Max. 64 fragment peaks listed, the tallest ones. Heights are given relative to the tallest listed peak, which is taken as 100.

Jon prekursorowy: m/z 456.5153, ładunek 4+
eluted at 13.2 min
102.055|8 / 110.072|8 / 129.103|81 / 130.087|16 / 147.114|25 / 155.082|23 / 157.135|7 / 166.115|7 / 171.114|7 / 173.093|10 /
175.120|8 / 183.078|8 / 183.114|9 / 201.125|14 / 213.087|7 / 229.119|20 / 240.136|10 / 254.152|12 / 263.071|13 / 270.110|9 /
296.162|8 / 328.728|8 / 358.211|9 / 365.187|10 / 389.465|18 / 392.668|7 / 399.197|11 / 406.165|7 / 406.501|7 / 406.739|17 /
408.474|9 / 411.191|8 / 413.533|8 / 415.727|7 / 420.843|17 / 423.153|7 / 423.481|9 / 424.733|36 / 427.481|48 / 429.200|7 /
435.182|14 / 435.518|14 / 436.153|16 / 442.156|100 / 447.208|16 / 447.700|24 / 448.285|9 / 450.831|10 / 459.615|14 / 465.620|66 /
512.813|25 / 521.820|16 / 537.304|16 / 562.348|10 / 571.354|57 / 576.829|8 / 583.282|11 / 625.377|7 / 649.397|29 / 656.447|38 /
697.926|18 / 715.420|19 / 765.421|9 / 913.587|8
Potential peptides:
1) EALDPGVVEEKPVKGKK (prob. 0.99)
Modifications: none
Monoisotopic mass: 1822.0200 Da
Explained intensity: 42%
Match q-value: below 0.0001
Measured neutral mass: 1822.032 Da
Order not shown by the fragments: E1-D4, G6-V7, E10-K11, P12-K16
Interpreted peaks:
* 102.055 = a1
* 129.103 = y1-H2O
* 130.087 = y1-NH3
* 147.114 = y1
* 173.093 = a2
* 183.078 = b2-H2O
* 254.152 = PGV internal
* 270.110 = DPG internal
* 296.162 = b3-H2O
* 328.728 = y6^2
* 411.191 = b4-H2O
* 429.200 = b4
* 465.620 = y13^3
* 512.813 = y9-H2O^2
* 521.820 = y9^2
* 562.348 = y10-H2O^2
* 571.354 = y10^2
* 649.397 = y12^2
* 656.447 = y6
* 697.926 = y13^2
* 913.587 = y8

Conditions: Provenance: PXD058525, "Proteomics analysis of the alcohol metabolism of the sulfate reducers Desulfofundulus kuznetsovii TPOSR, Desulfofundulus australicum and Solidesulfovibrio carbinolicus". Conditions of this sample: material: cells; genotype: wild type; treatment: electron donor: methanol; dose: 20 mM; medium: sulfate basal medium with cobalt and vitamin B12; time: mid-exponential phase. Cleaved with trypsin. Run on Orbitrap Exploris 480, fragmented with HCD.